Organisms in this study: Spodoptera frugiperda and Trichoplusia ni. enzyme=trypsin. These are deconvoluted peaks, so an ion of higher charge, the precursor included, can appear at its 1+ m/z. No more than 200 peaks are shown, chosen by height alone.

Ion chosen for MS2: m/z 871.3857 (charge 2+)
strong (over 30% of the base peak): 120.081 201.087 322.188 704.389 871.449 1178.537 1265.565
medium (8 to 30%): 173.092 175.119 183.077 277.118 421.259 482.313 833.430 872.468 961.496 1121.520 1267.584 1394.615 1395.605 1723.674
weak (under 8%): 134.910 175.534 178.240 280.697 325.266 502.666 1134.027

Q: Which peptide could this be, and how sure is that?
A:
- EAFESGC(cam)QEPWVFR 0.99

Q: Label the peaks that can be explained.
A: y10 = 1265.565 | y9 = 1178.537 | y5 = 704.389 | imm(F) = 120.081 | y2 = 322.188 | b2 = 201.087 | y11 = 1394.615 | y7 = 961.496 | y6 = 833.430 | y8 = 1121.520 | b2-18 = 183.077 | y3 = 421.259 | y1 = 175.119 | internal-FE = 277.118 | a2 = 173.092